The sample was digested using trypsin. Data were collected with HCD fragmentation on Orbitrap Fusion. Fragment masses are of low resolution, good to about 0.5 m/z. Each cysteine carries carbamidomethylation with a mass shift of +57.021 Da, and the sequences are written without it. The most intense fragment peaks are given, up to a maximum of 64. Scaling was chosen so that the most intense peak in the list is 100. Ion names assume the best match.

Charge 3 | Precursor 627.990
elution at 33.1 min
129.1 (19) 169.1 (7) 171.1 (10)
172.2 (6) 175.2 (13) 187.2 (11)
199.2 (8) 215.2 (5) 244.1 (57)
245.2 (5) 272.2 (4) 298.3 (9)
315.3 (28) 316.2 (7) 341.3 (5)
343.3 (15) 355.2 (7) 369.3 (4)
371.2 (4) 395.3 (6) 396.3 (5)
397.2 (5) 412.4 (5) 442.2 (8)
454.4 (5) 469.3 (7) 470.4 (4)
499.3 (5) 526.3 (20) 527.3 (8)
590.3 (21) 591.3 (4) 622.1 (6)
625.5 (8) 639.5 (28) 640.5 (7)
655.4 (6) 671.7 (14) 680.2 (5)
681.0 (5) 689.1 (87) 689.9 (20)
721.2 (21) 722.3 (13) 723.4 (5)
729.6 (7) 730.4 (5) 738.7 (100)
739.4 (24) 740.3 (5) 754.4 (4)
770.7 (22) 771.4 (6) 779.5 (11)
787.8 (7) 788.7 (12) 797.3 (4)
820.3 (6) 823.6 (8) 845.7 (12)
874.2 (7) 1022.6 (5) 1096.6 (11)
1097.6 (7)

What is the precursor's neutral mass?
Evaluating 3 × (m/z − 1.00728) gives 1880.948 Da.

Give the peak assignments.
b2: 129.1
y1: 175.2
b3: 244.1
b5: 442.2
y6: 590.3
y6 isotope: 591.3
y13++: 671.7
y7: 689.1
y7 isotope: 689.9
y14++: 721.2
y15++: 770.7
b8-NH3: 779.5
b18-H2O++: 845.7
b11: 1096.6
b11 isotope: 1097.6

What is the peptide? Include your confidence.
AGDVVVVRNEGPVGGPGM(ox)R
Match confidence: 95%

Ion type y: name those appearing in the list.
y1, y6, y7, y13, y14 and y15.

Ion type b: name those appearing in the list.
b2, b3, b5 and b11.

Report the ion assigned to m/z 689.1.
For m/z 689.1, the assignment is y7: the last 7 residues (VGGPGMR), charge 1+.